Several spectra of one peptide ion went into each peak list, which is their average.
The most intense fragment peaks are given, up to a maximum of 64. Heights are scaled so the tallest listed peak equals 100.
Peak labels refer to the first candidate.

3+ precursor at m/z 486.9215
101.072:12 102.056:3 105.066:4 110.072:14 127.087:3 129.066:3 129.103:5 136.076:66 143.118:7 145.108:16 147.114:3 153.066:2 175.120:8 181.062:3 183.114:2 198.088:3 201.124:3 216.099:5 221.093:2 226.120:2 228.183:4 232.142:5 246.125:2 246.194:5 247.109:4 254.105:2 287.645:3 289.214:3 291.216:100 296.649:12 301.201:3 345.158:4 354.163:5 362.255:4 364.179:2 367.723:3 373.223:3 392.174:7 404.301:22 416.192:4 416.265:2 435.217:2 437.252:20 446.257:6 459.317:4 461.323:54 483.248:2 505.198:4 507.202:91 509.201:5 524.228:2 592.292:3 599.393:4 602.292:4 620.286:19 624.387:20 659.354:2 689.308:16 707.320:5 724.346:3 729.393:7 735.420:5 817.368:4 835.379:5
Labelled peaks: y1 +K(itraq4) 291.216, y2 +I 404.301, y3 +G 461.323, y4 +Y 624.387, b1 +(itraq4)-S 232.142, b2 +C(cam) 392.174, b3 +D 507.202, b4 +I 620.286, b5 +S 707.320, b6 +Q 835.379, y5-NH3 735.420, b5-H2O 689.308, b6-H2O 817.368, a2 364.179, a4 592.292, int. IS-H2O 183.114, int. SQ-H2O 198.088, int. IS 201.124, int. SQ 216.099, int. YG 221.093, Q immonium 101.072, Y immonium 136.076, cleaved tag 145.108
Putative IDs:
#1 (itraq4)-SC(cam)DISQYGIK(itraq4) (confidence 0.99)
PTMs: an iTRAQ 4-plex tag on the N-terminus, carbamidomethylation on C2 and an iTRAQ 4-plex tag on K10
Molecular formula: C57[13C]6H103N15[15N]2O20S
Calculated mass: 1457.7428 Da
Matched intensity: 72%
Backbone bonds with an ion: 9 of 9
Source protein: High molecular weight rhoptry protein 2 (RhopH2, C0H571)
Protein positions: 870-879
Taxon: Plasmodium falciparum
Order not fixed by the main ion series: none

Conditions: organism=Plasmodium falciparum. Peptide fragmentation: HCD.